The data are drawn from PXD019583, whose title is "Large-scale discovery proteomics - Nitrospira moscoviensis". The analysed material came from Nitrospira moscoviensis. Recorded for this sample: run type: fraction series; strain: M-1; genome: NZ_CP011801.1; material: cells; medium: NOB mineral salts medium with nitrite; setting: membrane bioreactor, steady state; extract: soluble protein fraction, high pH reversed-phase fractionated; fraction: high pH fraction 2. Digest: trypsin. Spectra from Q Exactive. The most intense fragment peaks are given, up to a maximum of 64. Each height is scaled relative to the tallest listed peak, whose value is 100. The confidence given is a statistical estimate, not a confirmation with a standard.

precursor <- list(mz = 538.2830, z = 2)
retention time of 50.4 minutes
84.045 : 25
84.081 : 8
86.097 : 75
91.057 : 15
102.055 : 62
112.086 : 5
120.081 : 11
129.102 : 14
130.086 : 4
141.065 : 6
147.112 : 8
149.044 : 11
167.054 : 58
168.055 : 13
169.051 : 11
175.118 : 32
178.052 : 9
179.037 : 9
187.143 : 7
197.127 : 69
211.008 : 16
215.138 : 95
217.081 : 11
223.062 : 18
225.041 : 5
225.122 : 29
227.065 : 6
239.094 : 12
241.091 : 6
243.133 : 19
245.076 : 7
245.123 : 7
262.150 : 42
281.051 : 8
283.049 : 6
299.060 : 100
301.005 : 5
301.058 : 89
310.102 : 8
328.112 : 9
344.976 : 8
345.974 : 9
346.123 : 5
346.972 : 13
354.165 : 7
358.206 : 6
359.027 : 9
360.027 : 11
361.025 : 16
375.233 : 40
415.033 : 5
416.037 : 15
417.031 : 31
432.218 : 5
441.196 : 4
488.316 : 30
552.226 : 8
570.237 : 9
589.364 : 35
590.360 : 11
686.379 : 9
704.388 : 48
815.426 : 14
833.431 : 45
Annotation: 175.12 y1, 262.15 y2, 375.23 y3, 488.32 y4, 589.36 y5, 704.39 y6, 833.43 y7, 243.13 b2, 245.12 y2-NH3, 358.21 y3-NH3, 686.38 y6-H2O, 815.43 y7-H2O, 225.12 b2-H2O, 354.17 b3-H2O, 570.24 b5-H2O, 102.06 a1, 215.14 a2, 217.08 DT internal, 227.07 ED-H2O internal, 245.08 ED internal, 328.11 EDT-H2O internal, 346.12 EDT internal, 84.05 immonium E-H2O, 86.10 immonium L/I, 112.09 immonium R-NH3
Shortlist: {"ELEDTLLSR": "99%"}
Mass error: -4.0 ppm; Matched intensity: 50%; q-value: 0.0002; Protein: Exopolyphosphatase (gppA, A0A0K2GAY6); Protein positions: 250-258; Measured neutral mass: 1074.551 Da; Residues the ladder does not order: E1-L2